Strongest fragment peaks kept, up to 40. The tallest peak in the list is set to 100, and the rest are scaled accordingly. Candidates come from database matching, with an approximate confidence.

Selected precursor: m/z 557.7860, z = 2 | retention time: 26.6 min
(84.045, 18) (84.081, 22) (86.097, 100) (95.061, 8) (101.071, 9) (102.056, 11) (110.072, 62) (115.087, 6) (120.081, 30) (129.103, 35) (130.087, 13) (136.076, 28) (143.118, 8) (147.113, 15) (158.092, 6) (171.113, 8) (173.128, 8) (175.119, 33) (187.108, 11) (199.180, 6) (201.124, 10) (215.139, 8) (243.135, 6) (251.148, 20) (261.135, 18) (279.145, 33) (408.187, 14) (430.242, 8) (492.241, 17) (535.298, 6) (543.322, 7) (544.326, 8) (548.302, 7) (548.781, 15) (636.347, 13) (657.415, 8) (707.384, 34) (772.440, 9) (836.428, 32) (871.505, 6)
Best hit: [Formyl]-LHEATFAAAR (0.90)
Mods: formylation on the N-terminus
Molecular formula: C49H75N15O15
Monoisotopic mass: 1113.5567 Da
Precursor error: +0.7 ppm
Cleavages seen: 5 of 9
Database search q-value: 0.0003
What each peak is:
imm L/I: 86.097
imm H: 110.072
y7: 707.384
b2: 279.145
y1: 175.119
y8: 836.428
imm F: 120.081
a2: 251.148
b2-H2O: 261.135
imm E-H2O: 84.045
precursor-H2O^2: 548.781
b3: 408.187
y6: 636.347
imm E: 102.056
y5: 535.298
y1-NH3: 158.092

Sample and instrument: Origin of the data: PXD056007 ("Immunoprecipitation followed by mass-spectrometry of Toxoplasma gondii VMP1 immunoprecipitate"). Organism(s): Toxoplasma gondii RH. Conditions of this sample: strain: RH TIR1; material: tachyzoites grown in human foreskin fibroblasts; genotype: VMP1 auxin-inducible degron, HA-tagged; treatment: no auxin (IAA); time: 48 h post-infection; extract: anti-HA immunoprecipitate. Digestion protease: trypsin. Fragmentation by HCD; spectra measured on Q Exactive HF.